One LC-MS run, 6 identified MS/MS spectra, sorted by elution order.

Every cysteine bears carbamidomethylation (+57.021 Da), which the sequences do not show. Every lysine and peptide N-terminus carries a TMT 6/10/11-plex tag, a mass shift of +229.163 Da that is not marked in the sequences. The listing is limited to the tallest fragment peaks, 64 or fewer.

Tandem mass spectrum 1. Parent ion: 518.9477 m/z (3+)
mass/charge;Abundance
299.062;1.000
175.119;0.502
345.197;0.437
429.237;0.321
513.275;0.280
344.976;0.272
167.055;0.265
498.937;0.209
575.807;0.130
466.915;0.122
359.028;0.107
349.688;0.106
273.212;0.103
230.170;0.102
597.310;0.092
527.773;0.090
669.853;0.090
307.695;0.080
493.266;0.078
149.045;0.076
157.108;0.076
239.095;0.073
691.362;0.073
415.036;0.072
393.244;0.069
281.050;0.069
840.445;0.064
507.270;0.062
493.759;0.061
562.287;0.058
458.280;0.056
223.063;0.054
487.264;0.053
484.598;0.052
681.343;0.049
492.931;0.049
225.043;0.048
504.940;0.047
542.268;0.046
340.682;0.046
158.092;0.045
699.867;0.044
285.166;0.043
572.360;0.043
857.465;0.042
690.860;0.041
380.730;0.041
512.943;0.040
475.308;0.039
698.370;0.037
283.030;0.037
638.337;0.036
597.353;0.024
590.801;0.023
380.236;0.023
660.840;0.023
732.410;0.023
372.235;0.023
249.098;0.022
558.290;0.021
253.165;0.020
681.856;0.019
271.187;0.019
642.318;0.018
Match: DLRQDEHTRR
Chance of being right: 99%
PTMs: only the fixed ones; Formula: C60[13C]4H108N23[15N]O21
Identified fragments:
y1: 175.119
y4^2: 285.166
y5: 698.370
y5^2: 349.688
b1: 345.197
b2: 458.280
b3^2: 307.695
b5: 857.465
b5^2: 429.237
b6^2: 493.759
b7^2: 562.287
b9^2: 690.860
y1-18: 157.108
y1-17: 158.092
y5-17: 681.343
y5-18^2: 340.682
y9-17^2: 597.310
b3-17: 597.353
b5-17: 840.445
b9-18^2: 681.856
p-18^3: 512.943
p-17^3: 513.275
cleaved tag: 230.170

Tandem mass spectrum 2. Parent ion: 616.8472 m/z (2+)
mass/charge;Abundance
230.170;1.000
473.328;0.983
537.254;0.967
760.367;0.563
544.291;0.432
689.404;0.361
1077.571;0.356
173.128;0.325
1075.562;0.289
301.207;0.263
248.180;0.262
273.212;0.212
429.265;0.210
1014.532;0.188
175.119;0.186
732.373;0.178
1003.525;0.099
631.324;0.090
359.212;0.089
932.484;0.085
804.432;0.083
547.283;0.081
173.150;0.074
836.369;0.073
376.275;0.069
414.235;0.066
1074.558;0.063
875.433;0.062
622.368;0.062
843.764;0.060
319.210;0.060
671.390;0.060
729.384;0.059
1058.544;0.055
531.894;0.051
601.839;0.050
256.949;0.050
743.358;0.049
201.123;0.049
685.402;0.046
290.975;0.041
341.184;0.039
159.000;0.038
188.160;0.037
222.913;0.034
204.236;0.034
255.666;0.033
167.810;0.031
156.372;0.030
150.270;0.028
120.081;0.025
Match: AQDSEPK
Chance of being right: 99%
PTMs: only the fixed ones; Formula: C47[13C]8H91N11[15N]2O18
Identified fragments:
y1: 376.275
y2: 473.328
y4: 689.404
y5: 804.432
y6: 932.484
b1: 301.207
b2: 429.265
b3: 544.291
b4: 631.324
b5: 760.367
y4-18: 671.390
a1: 273.212
a5: 732.373
cleaved tag: 230.170

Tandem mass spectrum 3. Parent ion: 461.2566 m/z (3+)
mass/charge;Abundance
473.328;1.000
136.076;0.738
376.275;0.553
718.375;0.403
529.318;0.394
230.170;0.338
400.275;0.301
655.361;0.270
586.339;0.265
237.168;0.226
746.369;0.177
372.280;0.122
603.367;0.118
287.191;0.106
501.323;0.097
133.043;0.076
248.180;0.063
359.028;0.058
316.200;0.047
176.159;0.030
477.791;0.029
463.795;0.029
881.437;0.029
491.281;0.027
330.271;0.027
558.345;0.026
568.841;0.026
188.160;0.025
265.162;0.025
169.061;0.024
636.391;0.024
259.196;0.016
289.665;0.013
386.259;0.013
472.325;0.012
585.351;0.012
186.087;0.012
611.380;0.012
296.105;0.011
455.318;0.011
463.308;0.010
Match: GLEGCYPK
Chance of being right: 99%
PTMs: only the fixed ones; Formula: C56[13C]8H102N12[15N]2O17S
Identified fragments:
y1: 376.275
y2: 473.328
y2^2: 237.168
y3: 636.391
b1: 287.191
b2: 400.275
b3: 529.318
b4: 586.339
b5: 746.369
y2-18: 455.318
a1: 259.196
a2: 372.280
a3: 501.323
a4: 558.345
a5: 718.375
immonium C(cam): 133.043
immonium Y: 136.076
cleaved tag: 230.170

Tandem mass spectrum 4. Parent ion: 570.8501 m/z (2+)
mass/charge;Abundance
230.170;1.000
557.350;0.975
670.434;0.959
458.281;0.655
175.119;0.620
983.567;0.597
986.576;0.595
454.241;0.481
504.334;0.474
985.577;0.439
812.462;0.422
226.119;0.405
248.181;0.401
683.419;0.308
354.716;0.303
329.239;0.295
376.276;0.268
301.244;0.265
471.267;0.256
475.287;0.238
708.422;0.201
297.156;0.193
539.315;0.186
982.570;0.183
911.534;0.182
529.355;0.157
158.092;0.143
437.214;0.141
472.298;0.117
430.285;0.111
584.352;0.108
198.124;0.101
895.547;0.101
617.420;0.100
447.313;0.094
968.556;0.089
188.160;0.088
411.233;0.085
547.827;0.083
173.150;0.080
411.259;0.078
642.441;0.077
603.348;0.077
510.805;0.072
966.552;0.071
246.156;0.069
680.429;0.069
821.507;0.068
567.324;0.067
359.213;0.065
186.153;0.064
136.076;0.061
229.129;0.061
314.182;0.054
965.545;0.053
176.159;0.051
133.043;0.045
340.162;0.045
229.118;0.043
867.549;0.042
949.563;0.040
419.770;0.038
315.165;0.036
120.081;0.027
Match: VEVLPQAR
Chance of being right: 99%
PTMs: only the fixed ones; Formula: C48[13C]4H90N13[15N]O14
Identified fragments:
y1: 175.119
y2: 246.156
y4: 471.267
y5: 584.352
y6: 683.419
y7: 812.462
b1: 329.239
b2: 458.281
b3: 557.350
b4: 670.434
b6: 895.547
y1-17: 158.092
y2-17: 229.129
y4-17: 454.241
y5-17: 567.324
b7-17: 949.563
a1: 301.244
a2: 430.285
a3: 529.355
a4: 642.441
a6: 867.549
internal PQ-28: 198.124
internal PQ: 226.119
internal EV: 229.118
internal PQA: 297.156
cleaved tag: 230.170

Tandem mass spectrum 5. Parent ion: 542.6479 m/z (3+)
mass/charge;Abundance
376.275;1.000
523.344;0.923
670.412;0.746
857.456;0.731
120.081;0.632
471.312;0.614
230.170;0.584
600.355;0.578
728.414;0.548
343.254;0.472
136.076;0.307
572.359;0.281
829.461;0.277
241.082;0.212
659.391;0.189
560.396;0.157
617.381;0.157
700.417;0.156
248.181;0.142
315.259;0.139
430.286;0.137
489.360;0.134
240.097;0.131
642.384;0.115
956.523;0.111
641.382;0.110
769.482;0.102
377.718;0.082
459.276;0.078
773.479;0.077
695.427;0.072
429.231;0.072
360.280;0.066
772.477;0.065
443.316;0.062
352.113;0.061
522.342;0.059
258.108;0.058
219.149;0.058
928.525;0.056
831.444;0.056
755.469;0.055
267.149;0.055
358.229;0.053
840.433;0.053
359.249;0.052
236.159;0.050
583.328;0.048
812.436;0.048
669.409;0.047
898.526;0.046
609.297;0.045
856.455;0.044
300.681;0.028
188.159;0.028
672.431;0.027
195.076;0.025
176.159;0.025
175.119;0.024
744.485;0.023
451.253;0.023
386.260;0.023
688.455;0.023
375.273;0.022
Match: LQEQEVFFK
Chance of being right: 99%
PTMs: only the fixed ones; Formula: C71[13C]8H122N14[15N]2O20
Identified fragments:
y1: 376.275
y2: 523.344
y3: 670.412
y4: 769.482
y5: 898.526
b1: 343.254
b2: 471.312
b3: 600.355
b4: 728.414
b5: 857.456
b6: 956.523
y1-17: 359.249
b3-17: 583.328
b5-17: 840.433
a1: 315.259
a2: 443.316
a3: 572.359
a4: 700.417
a5: 829.461
a6: 928.525
internal QE-18: 240.097
internal QE: 258.108
immonium F: 120.081
cleaved tag: 230.170

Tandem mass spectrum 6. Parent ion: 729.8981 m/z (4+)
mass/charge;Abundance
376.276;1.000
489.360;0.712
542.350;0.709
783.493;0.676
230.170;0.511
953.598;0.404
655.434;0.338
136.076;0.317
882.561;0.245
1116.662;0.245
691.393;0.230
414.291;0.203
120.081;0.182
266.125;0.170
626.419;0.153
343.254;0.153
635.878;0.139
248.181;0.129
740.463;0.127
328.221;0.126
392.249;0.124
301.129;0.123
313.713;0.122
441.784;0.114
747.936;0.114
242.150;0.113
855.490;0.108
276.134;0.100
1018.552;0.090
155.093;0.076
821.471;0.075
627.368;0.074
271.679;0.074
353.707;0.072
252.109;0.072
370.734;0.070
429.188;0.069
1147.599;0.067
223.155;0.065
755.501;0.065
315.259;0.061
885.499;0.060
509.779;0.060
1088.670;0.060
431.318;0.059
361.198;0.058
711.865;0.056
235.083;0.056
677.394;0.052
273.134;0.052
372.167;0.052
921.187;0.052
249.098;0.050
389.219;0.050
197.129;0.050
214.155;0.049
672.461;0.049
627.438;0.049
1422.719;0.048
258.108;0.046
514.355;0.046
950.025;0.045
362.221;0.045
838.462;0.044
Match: LAQLQVAYHQLFQEYDNHIK
Chance of being right: 99%
PTMs: only the fixed ones; Formula: C129[13C]8H208N32[15N]2O36
Identified fragments:
y1: 376.276
y2: 489.360
y3: 626.419
y3^2: 313.713
y4: 740.463
y4^2: 370.734
y5: 855.490
y6: 1018.552
y6^2: 509.779
y7: 1147.599
y9: 1422.719
y9^2: 711.865
b1: 343.254
b2: 414.291
b3: 542.350
b4: 655.434
b5: 783.493
b6: 882.561
b7: 953.598
b8: 1116.662
b9^2: 627.368
b10^2: 691.393
b11^2: 747.936
b12^2: 821.471
b13^2: 885.499
b14^2: 950.025
y4-17^2: 362.221
y5-17: 838.462
a1: 315.259
a3: 514.355
a4: 627.438
a5: 755.501
a8: 1088.670
internal QL-28: 214.155
internal QL: 242.150
internal NH: 252.109
internal QE: 258.108
internal HQ: 266.125
internal YH-28: 273.134
internal FQ: 276.134
internal YH: 301.129
internal AYH: 372.167
internal QLF: 389.219
internal YHQ: 429.188
immonium F: 120.081
immonium Y: 136.076
cleaved tag: 230.170

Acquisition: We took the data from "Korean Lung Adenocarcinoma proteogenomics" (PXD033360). Source species: Homo sapiens. Sample details: material: lung tissue; clinical group: never-smoker lung adenocarcinoma without EGFR or ALK alteration; extract: tryptic peptides, high-pH reversed-phase fraction, global proteome; fraction: 20. Proteolytic enzyme: trypsin. Spectra from Q Exactive, fragmentation method HCD.